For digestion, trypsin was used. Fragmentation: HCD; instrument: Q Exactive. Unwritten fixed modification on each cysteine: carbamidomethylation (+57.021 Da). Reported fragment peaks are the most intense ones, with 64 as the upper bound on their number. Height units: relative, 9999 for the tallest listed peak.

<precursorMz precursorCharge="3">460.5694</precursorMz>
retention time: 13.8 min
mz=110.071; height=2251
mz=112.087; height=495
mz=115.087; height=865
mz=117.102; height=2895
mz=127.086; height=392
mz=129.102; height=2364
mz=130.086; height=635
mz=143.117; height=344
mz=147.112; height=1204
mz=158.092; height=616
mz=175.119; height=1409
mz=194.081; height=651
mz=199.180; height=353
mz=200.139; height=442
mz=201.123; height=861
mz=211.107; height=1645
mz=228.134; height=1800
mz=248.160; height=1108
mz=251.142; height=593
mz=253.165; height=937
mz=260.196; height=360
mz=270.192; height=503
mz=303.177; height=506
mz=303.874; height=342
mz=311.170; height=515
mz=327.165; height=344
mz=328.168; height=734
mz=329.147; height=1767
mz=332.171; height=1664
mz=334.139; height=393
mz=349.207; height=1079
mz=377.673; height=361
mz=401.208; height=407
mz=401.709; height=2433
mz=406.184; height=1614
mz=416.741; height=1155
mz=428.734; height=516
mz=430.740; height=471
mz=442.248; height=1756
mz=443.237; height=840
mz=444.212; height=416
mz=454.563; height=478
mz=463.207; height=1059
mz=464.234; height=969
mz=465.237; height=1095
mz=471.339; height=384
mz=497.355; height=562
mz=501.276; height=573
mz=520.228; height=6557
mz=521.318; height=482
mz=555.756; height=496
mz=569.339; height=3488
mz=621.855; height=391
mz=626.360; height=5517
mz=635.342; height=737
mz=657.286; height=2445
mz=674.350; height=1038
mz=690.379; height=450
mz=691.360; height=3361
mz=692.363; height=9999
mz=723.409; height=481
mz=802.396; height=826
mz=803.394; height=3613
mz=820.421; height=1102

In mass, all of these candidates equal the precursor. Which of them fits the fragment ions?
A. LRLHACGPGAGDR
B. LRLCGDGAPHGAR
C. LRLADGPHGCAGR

Best fit: C

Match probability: 99%
Assignments:
- 110.071: imm H
- 112.087: imm R-NH3
- 127.086: b2-NH3 2+
- 158.092: y1-NH3
- 175.119: y1
- 253.165: b2-NH3
- 270.192: b2
- 303.177: y3
- 329.147: y6 2+
- 377.673: y7 2+
- 406.184: y8 2+
- 430.740: b8 2+
- 454.563: parent-H2O 3+
- 463.207: y4
- 520.228: y5
- 555.756: y11 2+
- 569.339: b5
- 626.360: b6
- 657.286: y6
- 723.409: b7